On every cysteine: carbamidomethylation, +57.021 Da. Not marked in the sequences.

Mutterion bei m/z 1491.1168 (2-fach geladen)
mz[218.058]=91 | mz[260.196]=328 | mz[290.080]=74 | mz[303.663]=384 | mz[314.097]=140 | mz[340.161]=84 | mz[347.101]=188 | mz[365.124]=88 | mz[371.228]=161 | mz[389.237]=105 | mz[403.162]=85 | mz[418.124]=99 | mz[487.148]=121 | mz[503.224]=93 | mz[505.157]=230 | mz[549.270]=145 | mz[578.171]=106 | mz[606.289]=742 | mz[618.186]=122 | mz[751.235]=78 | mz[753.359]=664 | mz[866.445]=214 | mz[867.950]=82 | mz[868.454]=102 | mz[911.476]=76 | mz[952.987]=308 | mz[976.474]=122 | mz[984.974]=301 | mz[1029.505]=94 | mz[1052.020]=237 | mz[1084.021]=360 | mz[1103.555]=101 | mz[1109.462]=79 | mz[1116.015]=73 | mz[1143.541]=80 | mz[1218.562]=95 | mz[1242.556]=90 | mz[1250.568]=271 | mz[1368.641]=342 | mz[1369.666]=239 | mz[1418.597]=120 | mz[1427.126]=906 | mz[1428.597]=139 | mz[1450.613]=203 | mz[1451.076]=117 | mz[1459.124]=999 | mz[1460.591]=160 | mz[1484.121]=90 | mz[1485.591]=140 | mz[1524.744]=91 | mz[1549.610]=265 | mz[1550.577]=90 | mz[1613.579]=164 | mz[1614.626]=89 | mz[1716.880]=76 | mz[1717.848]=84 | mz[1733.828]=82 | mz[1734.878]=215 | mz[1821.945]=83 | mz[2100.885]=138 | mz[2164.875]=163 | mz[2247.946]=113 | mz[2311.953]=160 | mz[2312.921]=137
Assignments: internal GC 218.058 | y2+ 260.196 | internal CE 290.080 | internal PQN 340.161 | internal GCE 347.101 | internal FGC 365.124 | y3-H2O+ 371.228 | y3+ 389.237 | internal CEL 403.162 | b3+ 418.124 | b4-H2O+ 487.148 | internal PQNY 503.224 | b4+ 505.157 | y4+ 549.270 | y5+ 606.289 | b5-H2O+ 618.186 | b6+ 751.235 | y6+ 753.359 | y7+ 866.445 | y14++ 867.950 | y14++ M+1 868.454 | y15++ 911.476 | y16-CH4SO++ 952.987 | y16-NH3++ 976.474 | y16++ 984.974 | y8+ 1029.505 | y18-CH4SO++ 1084.021 | y18++ 1116.015 | y9+ 1143.541 | y11+ 1368.641 | p-CH4SO++ 1459.124 | y12+ 1524.744 | b13+ 1613.579 | y14-H2O+ 1716.880 | y14-NH3+ 1717.848 | y14+ 1734.878 | y15+ 1821.945 | b19-CH4SO+ 2311.953
Plausible peptides:
#1 [Acetyl]-MEDSMDM[Oxidation]DM[Oxidation]SPLRPQNYLFGCELK	90%
Modified residues: acetylation on the N-terminus, oxidation on M7 and oxidation on M9
Elemental formula: C124H193N31O44S5
Error: -7.7 ppm
Intensity explained: 62%
Bond coverage: 16 of 23
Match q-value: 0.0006
Species: Homo sapiens
Measured neutral mass: 2980.219 Da
Stretches of unproven order: M1-D3, M5-D6, M7-D8, P11-L12, P14-Q15, L23-K24

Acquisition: Species in the dataset: Caenorhabditis elegans and Homo sapiens. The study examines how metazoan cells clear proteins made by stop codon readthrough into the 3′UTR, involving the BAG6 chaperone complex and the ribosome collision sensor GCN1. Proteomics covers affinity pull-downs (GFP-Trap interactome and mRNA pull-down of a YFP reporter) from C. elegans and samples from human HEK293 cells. Protease: trypsin. Setup: Q Exactive HF, HCD.